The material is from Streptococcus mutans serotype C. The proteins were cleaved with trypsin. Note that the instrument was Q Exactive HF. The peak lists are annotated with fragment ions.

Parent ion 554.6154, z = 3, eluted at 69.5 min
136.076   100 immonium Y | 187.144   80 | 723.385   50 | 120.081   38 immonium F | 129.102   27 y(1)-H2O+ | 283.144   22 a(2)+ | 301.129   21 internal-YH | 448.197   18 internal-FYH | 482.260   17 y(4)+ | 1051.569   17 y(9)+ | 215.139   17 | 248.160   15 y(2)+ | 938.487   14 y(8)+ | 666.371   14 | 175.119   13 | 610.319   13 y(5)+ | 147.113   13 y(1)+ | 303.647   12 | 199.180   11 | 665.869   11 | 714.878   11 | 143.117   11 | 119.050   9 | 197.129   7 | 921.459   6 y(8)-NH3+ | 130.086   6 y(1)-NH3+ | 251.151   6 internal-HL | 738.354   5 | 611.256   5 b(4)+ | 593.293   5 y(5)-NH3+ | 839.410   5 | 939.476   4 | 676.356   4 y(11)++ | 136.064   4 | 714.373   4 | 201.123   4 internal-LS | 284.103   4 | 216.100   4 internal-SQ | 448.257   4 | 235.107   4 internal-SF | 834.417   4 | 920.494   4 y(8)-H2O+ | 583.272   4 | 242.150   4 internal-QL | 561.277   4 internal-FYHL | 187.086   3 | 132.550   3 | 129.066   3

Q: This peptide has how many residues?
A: The peptide has 13 residues.

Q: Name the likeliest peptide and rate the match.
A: YFYHLSQLQSFTK (0.99)

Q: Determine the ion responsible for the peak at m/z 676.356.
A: Peak at m/z 676.356, assigned y(11)++: the last 11 residues (YHLSQLQSFTK), charge 2+.

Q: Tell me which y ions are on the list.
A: y1, y2, y4, y5, y8, y9 and y11.